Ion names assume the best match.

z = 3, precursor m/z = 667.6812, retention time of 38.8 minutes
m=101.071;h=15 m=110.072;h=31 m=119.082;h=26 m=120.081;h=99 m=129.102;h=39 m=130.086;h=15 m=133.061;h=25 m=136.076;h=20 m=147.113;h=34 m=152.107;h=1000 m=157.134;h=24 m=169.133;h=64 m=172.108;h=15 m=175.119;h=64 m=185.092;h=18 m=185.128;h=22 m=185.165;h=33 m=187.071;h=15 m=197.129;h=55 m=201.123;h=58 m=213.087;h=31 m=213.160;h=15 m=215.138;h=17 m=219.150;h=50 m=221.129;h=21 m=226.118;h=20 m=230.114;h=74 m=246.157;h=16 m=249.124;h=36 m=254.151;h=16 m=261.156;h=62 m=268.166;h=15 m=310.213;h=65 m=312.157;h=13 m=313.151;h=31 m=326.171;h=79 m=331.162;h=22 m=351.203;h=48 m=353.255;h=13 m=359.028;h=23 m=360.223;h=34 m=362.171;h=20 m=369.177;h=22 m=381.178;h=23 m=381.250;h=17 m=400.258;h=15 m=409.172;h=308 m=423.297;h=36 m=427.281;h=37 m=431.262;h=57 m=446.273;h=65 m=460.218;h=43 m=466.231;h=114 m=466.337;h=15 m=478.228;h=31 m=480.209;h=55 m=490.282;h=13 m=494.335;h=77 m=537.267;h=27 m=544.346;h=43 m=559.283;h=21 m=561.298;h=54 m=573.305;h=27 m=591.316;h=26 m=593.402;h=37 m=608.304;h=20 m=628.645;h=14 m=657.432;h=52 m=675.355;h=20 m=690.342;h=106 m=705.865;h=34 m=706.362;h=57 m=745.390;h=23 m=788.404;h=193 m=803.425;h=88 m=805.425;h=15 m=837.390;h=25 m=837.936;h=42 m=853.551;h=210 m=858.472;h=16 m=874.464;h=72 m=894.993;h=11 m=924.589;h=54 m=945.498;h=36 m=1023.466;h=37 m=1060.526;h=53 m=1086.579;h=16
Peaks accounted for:
imm Q 101.07
imm F 120.08
y1 175.12
b2-NH3 213.09
b2 230.11
y2 246.16
internal IPG 268.17
b3-H2O 313.15
b3 331.16
internal PGK[Crotonyl] 351.20
internal GK[Crotonyl]D 369.18
y4 446.27
b4-H2O 460.22
internal PGK[Crotonyl]D 466.23
b4 478.23
internal PGK[Crotonyl]DA 537.27
y5 561.30
b5-H2O 573.31
b5 591.32
internal PGK[Crotonyl]DAA 608.30
y6 690.34
y13^2 705.87
y13^2+i 706.36
b7 745.39
y7 803.43
y8 874.46
y9 945.50
y10 1060.53
Match: TQTFIPGK[Crotonyl]DAALEDSIAR
P(correct): 99%
PTMs: crotonylation on K8
Mass error: +0.1 ppm
Matched intensity: 28%
Cleavages seen: 14 of 17
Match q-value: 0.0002
From protein: Ribosomal protein S12 methylthiotransferase accessory factor YcaO (ycaO, P75838)
Organism: Escherichia coli

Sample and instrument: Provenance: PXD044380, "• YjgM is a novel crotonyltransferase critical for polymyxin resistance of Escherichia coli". Sample origin: Escherichia coli. Recorded for this sample: material: whole-cell protein; genotype: wild type; extract: crotonyl-lysine peptide enrichment. Proteins were proteolysed with trypsin. Spectra from Q Exactive, fragmentation method HCD.